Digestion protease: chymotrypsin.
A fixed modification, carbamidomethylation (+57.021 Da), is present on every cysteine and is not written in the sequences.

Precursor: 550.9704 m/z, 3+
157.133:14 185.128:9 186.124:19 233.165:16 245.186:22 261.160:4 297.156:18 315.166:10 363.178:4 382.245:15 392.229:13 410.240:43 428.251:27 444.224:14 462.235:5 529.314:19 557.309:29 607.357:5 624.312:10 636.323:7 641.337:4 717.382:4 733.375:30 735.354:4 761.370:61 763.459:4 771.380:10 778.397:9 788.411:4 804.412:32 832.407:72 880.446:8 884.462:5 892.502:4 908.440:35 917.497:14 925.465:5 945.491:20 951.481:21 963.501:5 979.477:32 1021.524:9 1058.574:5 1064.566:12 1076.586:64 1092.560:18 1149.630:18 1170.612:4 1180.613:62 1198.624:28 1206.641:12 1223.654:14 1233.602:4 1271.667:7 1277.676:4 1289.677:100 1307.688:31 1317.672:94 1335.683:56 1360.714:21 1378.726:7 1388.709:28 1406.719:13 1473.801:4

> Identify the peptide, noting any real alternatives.
- EGKIFPSERPGHALL - firm, 99%

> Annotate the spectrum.
245.186,y2
607.357,y6
763.459,y7
892.502,y8
1076.586,y10
1223.654,y11
315.166,b3
428.251,b4
1198.624,b11
1335.683,b12
1406.719,b13
1058.574,y10-H2O
297.156,b3-H2O
410.240,b4-H2O
557.309,b5-H2O
1180.613,b11-H2O
1317.672,b12-H2O
1388.709,b13-H2O
1307.688,a12
1378.726,a13
157.133,int(AL-CO)
185.128,int(AL)
186.124,int(GK)
233.165,int(IF-CO)
261.160,int(IF)
363.178,int(PGHA)
624.312,int(PSERPG)